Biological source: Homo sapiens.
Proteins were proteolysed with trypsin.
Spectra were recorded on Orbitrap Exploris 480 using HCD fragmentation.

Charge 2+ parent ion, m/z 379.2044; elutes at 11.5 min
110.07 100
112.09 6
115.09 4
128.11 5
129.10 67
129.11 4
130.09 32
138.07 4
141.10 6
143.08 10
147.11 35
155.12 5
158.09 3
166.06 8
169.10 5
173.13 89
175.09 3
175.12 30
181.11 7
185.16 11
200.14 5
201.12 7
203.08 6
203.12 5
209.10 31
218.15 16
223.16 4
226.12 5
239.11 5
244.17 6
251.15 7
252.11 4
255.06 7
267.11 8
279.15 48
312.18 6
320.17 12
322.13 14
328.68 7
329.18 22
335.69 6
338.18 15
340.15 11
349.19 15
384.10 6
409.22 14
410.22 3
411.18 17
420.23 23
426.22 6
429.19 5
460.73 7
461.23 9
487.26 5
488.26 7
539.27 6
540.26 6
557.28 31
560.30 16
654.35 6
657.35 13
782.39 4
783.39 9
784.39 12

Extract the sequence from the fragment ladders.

The precursor sits at m/z 379.2044 with charge 2+, so the neutral mass is 756.394 Da.

y fragments, read from the C-terminus, starting with one water and one proton (19.018):
y1 147.11: +128.09 = K
y2 218.15: +71.04 = A
y3 349.19: +131.04 = M
y4 420.23: +71.04 = A
y5 557.28: +137.05 = H
Step from the last y ion to MH+: 200.12 = perhaps L/I + S, or T + V (order unknown)

From the N-terminus, the b series, with one proton (1.007) as its origin:
b2 201.12: +200.11 = perhaps L/I + S, or T + V (order unknown)
b3 338.18: +137.06 = H
b4 409.22: +71.04 = A
b5 540.26: +131.04 = M
From the last b ion to the whole peptide (MH+ - H2O): 199.13 = perhaps A + K (order unknown)

From these steps alone: <gap 200.11>HAMAK.

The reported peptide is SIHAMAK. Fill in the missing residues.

200.11: SI, 200.116 by calculation
Calculated mass 756.395 Da; observed 756.394 Da.

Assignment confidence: firm
Assigned peaks: 110.07 [immonium H]; 129.10 [y1-H2O]; 130.09 [y1-NH3]; 147.11 [y1]; 173.13 [a2]; 175.09 [int. AM-CO]; 181.11 [int. HA-CO]; 200.14 [y2-H2O]; 201.12 [b2]; 203.08 [int. AM]; 209.10 [int. HA]; 218.15 [y2]; 223.16 [int. IH-CO]; 251.15 [int. IH]; 279.15 [y5^2+]; 320.17 [b3-H2O]; 335.69 [y6^2+]; 338.18 [b3]; 349.19 [y3]; 409.22 [b4]; 411.18 [int. HAMA]; 420.23 [y4]; 540.26 [b5]; 557.28 [y5]